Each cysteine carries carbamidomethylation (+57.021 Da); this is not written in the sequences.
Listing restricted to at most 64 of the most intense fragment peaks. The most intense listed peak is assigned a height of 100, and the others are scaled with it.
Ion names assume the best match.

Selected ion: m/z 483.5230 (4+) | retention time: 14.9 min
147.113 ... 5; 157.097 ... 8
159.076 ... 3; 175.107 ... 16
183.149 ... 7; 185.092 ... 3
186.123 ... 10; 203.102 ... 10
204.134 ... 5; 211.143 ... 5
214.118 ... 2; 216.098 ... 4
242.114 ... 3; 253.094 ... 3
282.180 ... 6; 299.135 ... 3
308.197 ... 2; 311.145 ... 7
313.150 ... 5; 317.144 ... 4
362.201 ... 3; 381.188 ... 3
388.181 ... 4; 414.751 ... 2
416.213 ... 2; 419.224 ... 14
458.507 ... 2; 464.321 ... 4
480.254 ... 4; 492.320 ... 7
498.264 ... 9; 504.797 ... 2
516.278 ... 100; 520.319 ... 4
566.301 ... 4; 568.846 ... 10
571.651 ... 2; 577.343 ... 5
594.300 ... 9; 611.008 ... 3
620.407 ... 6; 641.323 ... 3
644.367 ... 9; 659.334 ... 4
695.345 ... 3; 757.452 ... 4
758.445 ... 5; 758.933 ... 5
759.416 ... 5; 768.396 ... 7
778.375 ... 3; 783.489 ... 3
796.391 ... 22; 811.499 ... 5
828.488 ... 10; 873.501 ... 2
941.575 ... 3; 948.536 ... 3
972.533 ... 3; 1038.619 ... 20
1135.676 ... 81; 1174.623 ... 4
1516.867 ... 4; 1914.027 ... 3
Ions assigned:
147.113  y(1)+
204.134  y(2)+
362.201  y(4)+
419.224  y(5)+
516.278  y(6)+
644.367  y(7)+
757.452  y(8)+
828.488  y(9)+
414.751  y(9)++
941.575  y(10)+
1038.619  y(11)+
1135.676  y(12)+
758.445  y(15)++
203.102  b(2)+
317.144  b(3)+
416.213  b(4)+
659.334  b(6)+
796.391  b(7)+
1174.623  b(11)+
186.123  y(2)-H2O+
498.264  y(6)-H2O+
185.092  b(2)-H2O+
299.135  b(3)-H2O+
641.323  b(6)-H2O+
778.375  b(7)-H2O+
175.107  a(2)+
768.396  a(7)+
159.076  SA internal
183.149  PL-CO internal
211.143  PL internal
214.118  NV internal
216.098  TN internal
242.114  PGS internal
253.094  DH internal
282.180  PLA internal
308.197  PPL internal
313.150  PGSA internal
381.188  KDH internal
480.254  VKDH internal
492.320  PPLAI internal
620.407  PPLAIK internal
Putative IDs: {"TTNVKDHPPLAIKPGSAGK": "near certain, 99%"}
Elemental formula: C85H143N25O26
Theoretical neutral mass: 1930.0636 Da
Mass error: -0.4 ppm
Backbone bonds with an ion: 15 of 18
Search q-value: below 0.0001
Protein: Uncharacterized protein (SMACR_06580, A0A8S8ZPQ5)
Protein positions: 439-457
Organism: Sordaria macrospora

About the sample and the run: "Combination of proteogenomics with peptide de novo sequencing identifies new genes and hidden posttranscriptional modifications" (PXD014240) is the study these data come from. Material from Sordaria macrospora was analysed. Experimental condition: strain: R19027 (wild type); genotype: wild type; genome: PRJNA391581; material: mycelium; time: 7 days; medium: BMM liquid medium; method: trypsin digestion, pH 8. Digestion enzyme: trypsin.